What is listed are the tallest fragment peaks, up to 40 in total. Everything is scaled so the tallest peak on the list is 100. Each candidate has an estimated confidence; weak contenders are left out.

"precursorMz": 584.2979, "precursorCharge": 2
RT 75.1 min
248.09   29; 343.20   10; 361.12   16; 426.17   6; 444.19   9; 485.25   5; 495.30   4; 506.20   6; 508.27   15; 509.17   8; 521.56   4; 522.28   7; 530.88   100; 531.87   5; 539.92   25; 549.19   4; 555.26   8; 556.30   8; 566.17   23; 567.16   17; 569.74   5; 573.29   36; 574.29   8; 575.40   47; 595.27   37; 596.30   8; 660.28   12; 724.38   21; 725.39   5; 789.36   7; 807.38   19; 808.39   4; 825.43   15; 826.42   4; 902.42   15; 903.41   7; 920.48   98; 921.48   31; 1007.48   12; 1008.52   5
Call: ASLATESFISAA (almost certain, 99%)
Mods: none
Elemental formula: C51H82N12O19
Calculated mass: 1166.5819 Da
Species: Escherichia coli
Peptide ends: one end was not made by the enzyme
Order taken from the database: A1-A4
Fragment assignments:
m/z 248.09: y3
m/z 343.20: b4
m/z 361.12: y4
m/z 426.17: b5-H2O
m/z 444.19: b5
m/z 508.27: y5
m/z 555.26: b6-H2O
m/z 573.29: b6
m/z 574.29: b6 iso1
m/z 575.40: prec-H2O++
m/z 595.27: y6
m/z 596.30: y6 iso1
m/z 660.28: b7
m/z 724.38: y7
m/z 725.39: y7 iso1
m/z 789.36: b8-H2O
m/z 807.38: b8
m/z 808.39: b8 iso1
m/z 825.43: y8
m/z 826.42: y8 iso1
m/z 902.42: b9-H2O
m/z 903.41: b9-H2O iso1
m/z 920.48: b9
m/z 921.48: b9 iso1
m/z 1007.48: b10
m/z 1008.52: b10 iso1

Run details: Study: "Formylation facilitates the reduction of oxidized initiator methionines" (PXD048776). The analysed material came from Escherichia coli. Conditions of this sample: method: C18 nanoLC, Orbitrap Fusion Lumos, positive mode, DDA CID. Protease used: trypsin. Ion dissociation was performed by CID. The fragment scans are low resolution (about ±0.5 m/z).